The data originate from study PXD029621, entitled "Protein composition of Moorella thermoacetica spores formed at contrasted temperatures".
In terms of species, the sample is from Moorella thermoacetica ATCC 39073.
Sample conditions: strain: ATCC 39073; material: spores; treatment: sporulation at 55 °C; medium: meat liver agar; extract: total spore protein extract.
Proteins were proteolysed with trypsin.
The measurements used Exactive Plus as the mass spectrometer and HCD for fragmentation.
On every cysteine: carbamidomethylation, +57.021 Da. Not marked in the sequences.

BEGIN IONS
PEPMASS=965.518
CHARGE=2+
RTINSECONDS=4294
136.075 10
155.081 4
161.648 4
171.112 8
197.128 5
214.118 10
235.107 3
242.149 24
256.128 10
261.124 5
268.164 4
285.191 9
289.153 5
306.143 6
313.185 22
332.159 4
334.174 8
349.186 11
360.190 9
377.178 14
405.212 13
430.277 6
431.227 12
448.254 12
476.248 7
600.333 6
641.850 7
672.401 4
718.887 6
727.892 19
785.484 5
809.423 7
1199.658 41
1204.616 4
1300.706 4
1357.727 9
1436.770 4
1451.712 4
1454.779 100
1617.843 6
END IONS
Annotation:
mz,ion
430.277,y4
672.401,y6
785.484,y7
1199.658,y11
600.333,y11 2+
1300.706,y12
1357.727,y13
1454.779,y14
727.892,y14 2+
1617.843,y15
809.423,y15 2+
171.112,b2
242.149,b3
313.185,b4
476.248,b5
641.850,y12-H2O 2+
1436.770,y14-H2O
718.887,y14-H2O 2+
285.191,a4
448.254,a5
155.081,PG internal
214.118,AAA internal
235.107,AY internal
256.128,PGT internal
261.124,YP internal
306.143,AAY internal
332.159,AYP internal
377.178,AAAY internal
136.075,imm Y
Assignment: VAAAYPGTPSTEIIEALAR
Certainty: confident
Modified residues: none | Intensity explained: 83% | Bonds covered: 10 of 18 | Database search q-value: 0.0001 | Measured neutral mass: 1929.021 Da